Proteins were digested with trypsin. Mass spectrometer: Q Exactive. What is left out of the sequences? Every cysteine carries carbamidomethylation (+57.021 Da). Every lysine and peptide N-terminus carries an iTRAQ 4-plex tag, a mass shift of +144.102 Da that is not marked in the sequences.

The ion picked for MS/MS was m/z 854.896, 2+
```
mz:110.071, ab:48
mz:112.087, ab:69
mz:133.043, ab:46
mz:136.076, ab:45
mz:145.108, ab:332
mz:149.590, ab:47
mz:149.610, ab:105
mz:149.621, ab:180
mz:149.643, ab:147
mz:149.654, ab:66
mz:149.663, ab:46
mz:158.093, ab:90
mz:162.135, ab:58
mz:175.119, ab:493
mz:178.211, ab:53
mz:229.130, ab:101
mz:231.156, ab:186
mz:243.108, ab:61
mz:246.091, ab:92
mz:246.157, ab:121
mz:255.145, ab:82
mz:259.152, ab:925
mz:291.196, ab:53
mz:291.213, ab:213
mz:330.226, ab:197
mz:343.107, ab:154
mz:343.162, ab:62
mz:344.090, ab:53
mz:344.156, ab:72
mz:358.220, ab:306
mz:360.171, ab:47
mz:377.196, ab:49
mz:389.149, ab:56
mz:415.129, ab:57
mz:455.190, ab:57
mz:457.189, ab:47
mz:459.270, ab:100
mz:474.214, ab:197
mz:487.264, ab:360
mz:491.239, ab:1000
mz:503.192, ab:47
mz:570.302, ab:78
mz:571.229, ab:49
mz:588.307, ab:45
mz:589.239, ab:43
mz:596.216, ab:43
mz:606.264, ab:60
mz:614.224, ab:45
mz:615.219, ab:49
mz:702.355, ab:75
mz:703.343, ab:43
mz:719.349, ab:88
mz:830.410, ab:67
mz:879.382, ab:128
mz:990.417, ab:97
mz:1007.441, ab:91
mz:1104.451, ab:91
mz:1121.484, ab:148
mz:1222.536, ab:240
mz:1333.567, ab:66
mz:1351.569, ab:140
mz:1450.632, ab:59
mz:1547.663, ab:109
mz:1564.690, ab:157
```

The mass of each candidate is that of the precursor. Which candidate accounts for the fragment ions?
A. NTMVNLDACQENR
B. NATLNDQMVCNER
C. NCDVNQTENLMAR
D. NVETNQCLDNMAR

D, namely NVETNQCLDNMAR. Count of matched b and y ions: 4 for A, 3 for B, 6 for C and 18 for D.

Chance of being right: 0.99
Identified fragments: y1 = 175.119, y2 = 246.157, y3 = 377.196, y4 = 491.239, y5 = 606.264, y6 = 719.349, y7 = 879.382, y8 = 1007.441, y9 = 1121.484, y10 = 1222.536, y11 = 1351.569, y12 = 1450.632, b1 = 259.152, b2 = 358.220, b3 = 487.264, b4 = 588.307, b5 = 702.355, b6 = 830.410, y1-NH3 = 158.093, y2-NH3 = 229.130, y3-NH3 = 360.171, y4-NH3 = 474.214, y5-NH3 = 589.239, y8-NH3 = 990.417, y9-NH3 = 1104.451, y11-H2O = 1333.567, b4-H2O = 570.302, a1 = 231.156, a2 = 330.226, a3 = 459.270, int NQ = 243.108, int NM = 246.091, int LDN = 343.162, int TNQ = 344.156, int CLD = 389.149, int CLDN = 503.192, Imm-R-NH3 = 112.087, Imm-C(cam) = 133.043, cleaved tag = 145.108